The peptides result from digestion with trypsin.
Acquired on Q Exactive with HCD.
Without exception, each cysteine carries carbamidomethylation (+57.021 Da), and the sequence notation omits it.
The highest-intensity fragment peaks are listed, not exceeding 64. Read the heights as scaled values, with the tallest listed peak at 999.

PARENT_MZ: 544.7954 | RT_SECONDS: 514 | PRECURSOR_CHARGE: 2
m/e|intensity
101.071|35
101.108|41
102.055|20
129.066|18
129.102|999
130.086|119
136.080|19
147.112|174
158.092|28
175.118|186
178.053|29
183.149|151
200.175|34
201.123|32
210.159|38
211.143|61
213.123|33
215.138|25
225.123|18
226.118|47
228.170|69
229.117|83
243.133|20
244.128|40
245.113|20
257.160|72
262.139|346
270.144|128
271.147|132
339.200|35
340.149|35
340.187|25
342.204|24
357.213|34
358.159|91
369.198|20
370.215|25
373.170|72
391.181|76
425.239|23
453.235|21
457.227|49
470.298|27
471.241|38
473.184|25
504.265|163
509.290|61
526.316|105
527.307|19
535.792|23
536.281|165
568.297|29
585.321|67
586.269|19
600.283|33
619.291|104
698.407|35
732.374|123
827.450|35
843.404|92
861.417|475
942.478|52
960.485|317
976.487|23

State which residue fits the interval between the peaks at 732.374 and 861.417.
Gap of 129.043 observed, consistent with residue mass 129.043 for glutamate (E).

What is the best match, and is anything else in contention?
KVELDLEDK - 99%

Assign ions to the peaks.
101.11  a1
102.06  immonium E
129.10  y1-H2O
130.09  y1-NH3
147.11  y1
200.18  a2
201.12  int. VE-CO
210.16  b2-H2O
211.14  b2-NH3
215.14  int. EL-CO
225.12  int. EL-H2O
228.17  b2
229.12  int. VE
243.13  int. EL
244.13  y2-H2O
245.11  y2-NH3
262.14  y2
339.20  b3-H2O
340.15  int. ELD-H2O
340.19  b3-NH3
342.20  int. VEL
357.21  b3
358.16  int. ELD
373.17  y3-H2O
391.18  y3
457.23  int. VELD
470.30  b4
471.24  int. ELDL
473.18  int. DLED
504.27  y4
535.79  parent-H2O++
536.28  parent-NH3++
568.30  b5-NH3
585.32  b5
619.29  y5
698.41  b6
732.37  y6
827.45  b7
843.40  y7-H2O
861.42  y7
942.48  b8
960.49  y8

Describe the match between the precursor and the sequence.
m/z (calc) = 544.7953; error = +0.1 ppm.

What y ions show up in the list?
y1, y2, y3, y4, y5, y6, y7 and y8.